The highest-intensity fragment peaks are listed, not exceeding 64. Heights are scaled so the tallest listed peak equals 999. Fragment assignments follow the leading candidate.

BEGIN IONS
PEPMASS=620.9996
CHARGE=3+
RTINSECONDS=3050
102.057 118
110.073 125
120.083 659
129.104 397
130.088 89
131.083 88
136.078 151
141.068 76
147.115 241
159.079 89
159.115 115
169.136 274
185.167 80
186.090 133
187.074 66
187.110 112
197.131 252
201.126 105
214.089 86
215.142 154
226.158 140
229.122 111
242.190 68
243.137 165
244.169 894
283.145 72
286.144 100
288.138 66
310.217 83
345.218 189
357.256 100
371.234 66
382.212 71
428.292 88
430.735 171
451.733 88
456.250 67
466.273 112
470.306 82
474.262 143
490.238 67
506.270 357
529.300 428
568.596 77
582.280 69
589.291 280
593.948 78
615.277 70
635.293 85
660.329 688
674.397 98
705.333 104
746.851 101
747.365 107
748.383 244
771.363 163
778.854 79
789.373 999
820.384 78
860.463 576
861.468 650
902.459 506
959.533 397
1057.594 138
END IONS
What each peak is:
147.12	y(1) +K
244.17	y(2) +P
345.22	y(3) +T
474.26	y(4) +E
589.29	y(5) +D
660.33	y(6) +A
789.37	y(7) +E
902.46	y(8) +L
451.73	y(8)^2
242.19	b(2) +LK
371.23	b(3) +E
470.31	b(4) +V
674.40	b(6) +GF
860.46	b(8) +AD
430.74	b(8)^2
959.53	b(9) +V
129.10	y(1)-H2O
130.09	y(1)-NH3
226.16	y(2)-H2O
456.25	y(4)-H2O
229.12	y(4)-NH3^2
286.14	y(5)-H2O^2
771.36	y(7)-H2O
159.08	int AD-CO
187.07	int AD
215.14	int LE-CO
243.14	int LE
102.06	immonium E
120.08	immonium F
Leading candidate: LKEVGFADVLEADETPK, 99%
Modifications: none; Molecular formula: C83H133N19O29; Theoretical neutral mass: 1859.9517 Da; Precursor error: +13.6 ppm; Share of listed intensity explained: 61%; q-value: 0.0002; Protein match: DUF4479 and tRNA-binding domain-containing protein (RAK27_15670, A0AAW9JXQ9); Location: 79-95; Precursor neutral mass: 1859.977 Da
Apparently also in the isolation window: ANPVILEPMMK, charge 2, m/z 621.84; its peaks: b(2) 186.09, b(3) 283.15, b(4) 382.21, y(6) 748.38, y(7) 861.47, y(9) 1057.59

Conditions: The sample: material: bacterial cells; medium: meat simulation medium; time: exponential growth phase. The peptides come from proteins digested with trypsin. The measurements used Q Exactive HF-X as the mass spectrometer and HCD for fragmentation.